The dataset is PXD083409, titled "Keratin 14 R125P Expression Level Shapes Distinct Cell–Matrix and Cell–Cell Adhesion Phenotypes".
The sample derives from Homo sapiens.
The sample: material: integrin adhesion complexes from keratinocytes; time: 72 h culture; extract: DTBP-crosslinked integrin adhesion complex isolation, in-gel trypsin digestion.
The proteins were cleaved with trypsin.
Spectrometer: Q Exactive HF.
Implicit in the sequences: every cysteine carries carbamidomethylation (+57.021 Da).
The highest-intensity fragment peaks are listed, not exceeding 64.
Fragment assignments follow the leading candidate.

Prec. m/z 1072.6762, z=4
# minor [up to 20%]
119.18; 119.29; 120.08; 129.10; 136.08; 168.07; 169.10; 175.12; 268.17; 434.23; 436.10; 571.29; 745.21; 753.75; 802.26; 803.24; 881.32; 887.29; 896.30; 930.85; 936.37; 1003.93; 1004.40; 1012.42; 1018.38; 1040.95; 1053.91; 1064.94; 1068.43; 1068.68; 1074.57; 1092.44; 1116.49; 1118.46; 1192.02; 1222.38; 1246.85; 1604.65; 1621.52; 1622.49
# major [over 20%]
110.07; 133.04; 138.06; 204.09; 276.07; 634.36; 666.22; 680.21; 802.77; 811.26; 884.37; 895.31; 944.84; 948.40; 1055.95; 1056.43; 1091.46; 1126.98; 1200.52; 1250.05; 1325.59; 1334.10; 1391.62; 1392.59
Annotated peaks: imm(H) 110.07 | imm(F) 120.08 | y(1)-H2O 129.10 | a(1) 133.04 | imm(Y) 136.08 | int(PA) 169.10 | int(PAV) 268.17 | b(2) 276.07 | y(4) 434.23 | b(3) 436.10 | y(5) 571.29 | b(11)^2 680.21 | b(6) 745.21 | b(12)^2 753.75 | b(13)-H2O^2 802.26 | b(13)^2 811.26 | y(15)^2 884.37 | b(15)^2 895.31 | b(16)^2 944.84 | y(17)^2 948.40 | y(18)-NH3^2 1003.93 | y(18)^2 1012.42 | b(17)^2 1018.38 | b(18)^2 1053.91 | y(19)^2 1055.95 | parent-NH3^4 1068.43 | parent-NH3^4+i 1068.68 | y(20)^2 1091.46 | y(9) 1116.49 | y(21)-NH3^2 1118.46 | y(21)^2 1126.98 | y(22)-NH3^2 1192.02 | y(22)^2 1200.52 | b(10) 1222.38 | y(23)^2 1250.05 | y(25)-NH3^2 1325.59 | y(25)^2 1334.10 | y(26)^2 1391.62 | y(14) 1604.65 | b(13) 1621.52
Match: CDCN[Deamidated]GHSETCHFDPAVFAASQGAYGGVCDNCRDHTEGK, probability 85%
Modifications: deamidation on N4
Theoretical neutral mass: 4286.6630 Da
Protein's organism: Homo sapiens
Precursor neutral mass: 4286.676 Da